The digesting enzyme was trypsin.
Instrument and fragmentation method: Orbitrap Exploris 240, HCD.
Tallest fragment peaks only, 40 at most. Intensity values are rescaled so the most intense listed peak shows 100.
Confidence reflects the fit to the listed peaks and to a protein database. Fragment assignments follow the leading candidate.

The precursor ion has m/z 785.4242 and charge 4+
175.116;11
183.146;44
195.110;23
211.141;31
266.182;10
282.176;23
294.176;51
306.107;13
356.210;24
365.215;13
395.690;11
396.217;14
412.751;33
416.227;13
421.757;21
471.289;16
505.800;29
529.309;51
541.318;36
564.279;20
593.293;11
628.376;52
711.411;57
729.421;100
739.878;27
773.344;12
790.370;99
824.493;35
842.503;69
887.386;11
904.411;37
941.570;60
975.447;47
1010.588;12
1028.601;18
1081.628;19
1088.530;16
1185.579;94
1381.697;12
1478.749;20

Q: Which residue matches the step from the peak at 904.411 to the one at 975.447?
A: Gap 71.036: alanine (A), residue mass 71.037.

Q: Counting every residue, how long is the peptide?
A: Its length is 27 residues.

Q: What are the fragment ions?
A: {"175.12": "y1 +R", "564.28": "y4 +NQF", "790.37": "y6 +PE", "395.69": "y6²⁺", "904.41": "y7 +N", "975.45": "y8 +A", "1088.53": "y9 +L", "1185.58": "y10 +P", "593.29": "y10²⁺", "1381.70": "y12 +PV", "1478.75": "y13 +P", "739.88": "y13²⁺", "416.23": "b2 +[+229.1629]-DA", "529.31": "b3 +I", "628.38": "b4 +V", "729.42": "b5 +T", "842.50": "b6 +I", "941.57": "b7 +V", "1028.60": "b8 +S", "773.34": "y6-NH3", "887.39": "y7-NH3", "711.41": "b5-H2O", "824.49": "b6-H2O", "1010.59": "b8-H2O", "1081.63": "b9-H2O", "183.15": "internal IP-CO", "195.11": "internal PP", "211.14": "internal IP", "282.18": "internal PLA", "294.18": "internal PPV", "306.11": "internal SAM[+15.9949]", "396.22": "internal PLAN"}

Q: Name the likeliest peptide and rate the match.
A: [+229.1629]-DAIVTIVSAM[+15.9949]STIIPPVPLANPENQFR [99%]

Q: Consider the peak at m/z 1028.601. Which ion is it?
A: Peak m/z 1028.601 -> b8: the first 8 residues (DAIVTIVS), charge 1+.

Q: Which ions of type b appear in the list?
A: b2, b3, b4, b5, b6, b7 and b8.

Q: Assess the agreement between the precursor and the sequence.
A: The calculated m/z comes out at 785.4322, for an error of -10.2 ppm.

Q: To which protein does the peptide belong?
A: Guanine nucleotide-binding protein G(olf) subunit alpha (Gnal, Q8CGK7), residues 88 to 114.